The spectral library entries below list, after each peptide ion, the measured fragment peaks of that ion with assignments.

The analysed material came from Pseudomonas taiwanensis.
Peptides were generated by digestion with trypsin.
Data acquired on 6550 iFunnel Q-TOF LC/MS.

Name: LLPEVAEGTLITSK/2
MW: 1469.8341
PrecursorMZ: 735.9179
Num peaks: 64
70.06 182 Imm-P
72.08 104 Imm-V
74.06 106 Imm-T
86.10 417 Imm-L/I
101.09 89
116.33 51
120.08 113
133.04 58
199.18 231 a2
227.12 299
228.16 152
230.11 59
234.14 75 y2
242.15 64
283.14 146
301.12 85
326.17 219 internal-PEV
335.19 193 y3
343.19 55
344.18 57
369.20 54
398.20 81
418.20 56
442.24 84
448.28 84 y4
449.29 65
493.27 64
508.25 54
526.24 87
538.59 105
589.29 48
594.31 49
605.24 63
613.83 87 y12-H2O++
622.84 999 y12++
624.33 50
630.00 61
661.35 52
684.84 70
692.62 50
708.58 62
719.43 67 y7
728.42 62
730.69 67
738.40 72
738.80 105
739.39 109
762.41 65
774.40 50
784.35 49
794.41 51
848.47 63 y8
867.92 50
893.92 52
908.49 57
919.51 62 y9
953.55 70
955.54 61
1006.57 49
1018.57 56 y10
1107.53 51
1244.67 50 y12
1245.67 50 y12 13C
1246.67 56 y12 13C2
Est. probability: 99%

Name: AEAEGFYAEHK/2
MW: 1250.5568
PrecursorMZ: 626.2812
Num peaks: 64
81.04 52
84.06 145
102.05 78
110.07 210
120.08 64 Imm-F
127.09 61
129.09 115
131.09 52
147.11 114 y1
156.08 49
173.09 659 a2
175.12 48
200.10 42
201.09 999 b2
244.16 49
258.12 155
266.16 39 y2-H2O
272.12 266 b3
284.17 185 y2
285.15 107
301.15 39
330.13 82
373.17 41 a4
401.17 111 b4
405.18 73
413.21 42 y3
415.14 50
421.23 39
427.25 49
427.70 41
440.18 41 b5-H2O
458.19 51 b5
481.72 87 y8-H2O++
484.25 96 y4
490.73 57 y8++
491.22 40
517.74 62 y9-NH3++
523.21 39
526.25 395 y9++
575.27 46
577.27 70
582.26 79 y10-NH3++
605.26 46 b6
607.26 67
608.29 165
608.77 38
609.27 48
617.27 101 precursor-H2O++
628.36 763
628.82 225
629.36 520
630.38 262
647.31 107 y5
705.30 37
776.37 51 y6-H2O
795.37 46
796.38 56
840.36 44
851.40 245 y7
968.40 53 b9
980.45 178 y8
983.45 36
1051.48 330 y9
1053.48 50
Est. probability: 99%